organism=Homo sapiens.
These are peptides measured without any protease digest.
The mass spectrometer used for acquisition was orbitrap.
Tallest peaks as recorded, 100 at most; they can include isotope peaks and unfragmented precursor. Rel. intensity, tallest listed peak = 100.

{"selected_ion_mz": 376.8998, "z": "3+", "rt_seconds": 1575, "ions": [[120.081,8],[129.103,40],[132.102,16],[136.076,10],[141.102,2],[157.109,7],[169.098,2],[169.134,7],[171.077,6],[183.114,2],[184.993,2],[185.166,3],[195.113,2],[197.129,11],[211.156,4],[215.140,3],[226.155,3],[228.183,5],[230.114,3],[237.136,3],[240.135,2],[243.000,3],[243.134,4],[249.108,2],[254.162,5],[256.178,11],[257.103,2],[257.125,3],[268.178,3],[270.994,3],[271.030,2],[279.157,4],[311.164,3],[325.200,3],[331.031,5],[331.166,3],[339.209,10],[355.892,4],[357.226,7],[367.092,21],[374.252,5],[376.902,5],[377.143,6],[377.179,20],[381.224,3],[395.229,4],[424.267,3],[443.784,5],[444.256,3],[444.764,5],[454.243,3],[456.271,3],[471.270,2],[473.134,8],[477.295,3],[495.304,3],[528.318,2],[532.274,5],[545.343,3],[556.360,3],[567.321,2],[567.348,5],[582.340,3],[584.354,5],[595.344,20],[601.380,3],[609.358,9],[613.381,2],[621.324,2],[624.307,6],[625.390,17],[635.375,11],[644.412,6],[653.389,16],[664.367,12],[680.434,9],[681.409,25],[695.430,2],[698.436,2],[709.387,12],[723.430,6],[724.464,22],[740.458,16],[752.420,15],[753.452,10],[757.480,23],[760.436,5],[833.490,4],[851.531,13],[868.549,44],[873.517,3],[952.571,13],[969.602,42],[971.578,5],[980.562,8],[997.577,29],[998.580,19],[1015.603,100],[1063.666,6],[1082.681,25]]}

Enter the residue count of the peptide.
9 amino acid residues.

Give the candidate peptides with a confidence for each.
1) RVTQVRKEL (0.99)

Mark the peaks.
120.081 b2-NH3^2, 132.102 y1, 228.183 a2, 243.134 y2-H2O, 256.178 b2, 357.226 b3, 376.902 parent^3, 528.318 y4-NH3, 545.343 y4, 556.360 a5, 584.354 b5, 644.412 y5, 723.430 b6-NH3, 740.458 b6, 851.531 b7-NH3, 868.549 b7, 873.517 y7, 980.562 b8-NH3

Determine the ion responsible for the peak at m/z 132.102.
For m/z 132.102, the assignment is y1: the last residue (L), charge 1+.

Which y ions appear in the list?
y1, y4, y5 and y7.

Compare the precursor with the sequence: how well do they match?
Taking 376.8998 as the calculated m/z, the error equals +0.1 ppm.

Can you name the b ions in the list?
b2, b3, b5, b6 and b7.